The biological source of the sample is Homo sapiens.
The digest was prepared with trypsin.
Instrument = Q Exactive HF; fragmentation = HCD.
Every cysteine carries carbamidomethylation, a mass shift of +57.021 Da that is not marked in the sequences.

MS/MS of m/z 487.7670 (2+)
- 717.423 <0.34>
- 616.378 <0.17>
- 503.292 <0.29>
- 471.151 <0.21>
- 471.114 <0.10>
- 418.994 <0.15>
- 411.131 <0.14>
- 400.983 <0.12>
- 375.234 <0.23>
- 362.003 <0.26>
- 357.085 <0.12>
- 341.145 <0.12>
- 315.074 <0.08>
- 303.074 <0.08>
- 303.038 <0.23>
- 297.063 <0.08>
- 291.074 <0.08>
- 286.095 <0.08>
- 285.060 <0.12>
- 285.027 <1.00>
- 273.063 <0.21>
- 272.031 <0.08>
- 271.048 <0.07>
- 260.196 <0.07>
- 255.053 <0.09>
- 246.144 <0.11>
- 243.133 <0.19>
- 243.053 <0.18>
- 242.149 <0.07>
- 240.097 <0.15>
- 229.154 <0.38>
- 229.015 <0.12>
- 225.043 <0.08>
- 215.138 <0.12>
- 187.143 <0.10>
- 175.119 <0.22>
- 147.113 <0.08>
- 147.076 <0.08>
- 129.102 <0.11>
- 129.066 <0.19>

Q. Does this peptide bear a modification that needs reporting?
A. Negative.

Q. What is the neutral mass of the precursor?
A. 973.519 Da, from (m/z − 1.00728) × 2.

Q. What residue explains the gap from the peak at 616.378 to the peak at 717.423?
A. gap=101.045; residue=threonine (T); residue mass=101.048

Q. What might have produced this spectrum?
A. EQTLQSLR (confidence 99%)

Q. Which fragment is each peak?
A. 175.119 -> y1 +R; 375.234 -> y3 +SL; 503.292 -> y4 +Q; 616.378 -> y5 +L; 717.423 -> y6 +T; 240.097 -> b2-H2O; 341.145 -> b3-H2O

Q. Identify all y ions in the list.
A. y1, y3, y4, y5 and y6.

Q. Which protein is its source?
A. Serine/threonine-protein kinase SIK3 (SIK3, Q9Y2K2), residues 361 to 368.

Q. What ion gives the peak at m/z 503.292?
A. You are looking at y4 at m/z 503.292, which corresponds to the last 4 residues (QSLR), charge 1+.

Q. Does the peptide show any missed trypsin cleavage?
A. Count: 0.